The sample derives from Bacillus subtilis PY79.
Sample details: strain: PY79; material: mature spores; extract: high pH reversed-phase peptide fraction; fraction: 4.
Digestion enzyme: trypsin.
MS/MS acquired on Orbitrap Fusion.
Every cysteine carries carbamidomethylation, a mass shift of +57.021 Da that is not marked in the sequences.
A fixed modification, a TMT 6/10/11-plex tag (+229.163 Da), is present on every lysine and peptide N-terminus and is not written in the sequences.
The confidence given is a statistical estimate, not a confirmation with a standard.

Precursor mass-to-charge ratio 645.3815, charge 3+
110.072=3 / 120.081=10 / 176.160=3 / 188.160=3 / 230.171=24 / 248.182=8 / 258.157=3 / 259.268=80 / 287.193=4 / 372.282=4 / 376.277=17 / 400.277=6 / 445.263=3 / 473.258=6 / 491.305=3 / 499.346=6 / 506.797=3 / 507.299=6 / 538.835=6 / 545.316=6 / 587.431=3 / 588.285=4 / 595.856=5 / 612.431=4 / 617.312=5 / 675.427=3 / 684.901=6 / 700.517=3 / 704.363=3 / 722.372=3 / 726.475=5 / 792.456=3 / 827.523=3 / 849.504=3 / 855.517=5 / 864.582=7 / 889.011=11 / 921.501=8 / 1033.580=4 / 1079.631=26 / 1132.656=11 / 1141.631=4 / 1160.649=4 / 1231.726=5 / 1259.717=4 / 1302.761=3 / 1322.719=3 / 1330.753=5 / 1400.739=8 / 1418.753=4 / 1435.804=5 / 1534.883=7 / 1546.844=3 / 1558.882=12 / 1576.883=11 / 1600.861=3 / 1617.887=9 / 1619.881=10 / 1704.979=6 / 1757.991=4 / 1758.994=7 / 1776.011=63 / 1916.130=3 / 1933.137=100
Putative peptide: no peptide assigned
Neutral mass: 1933.123 Da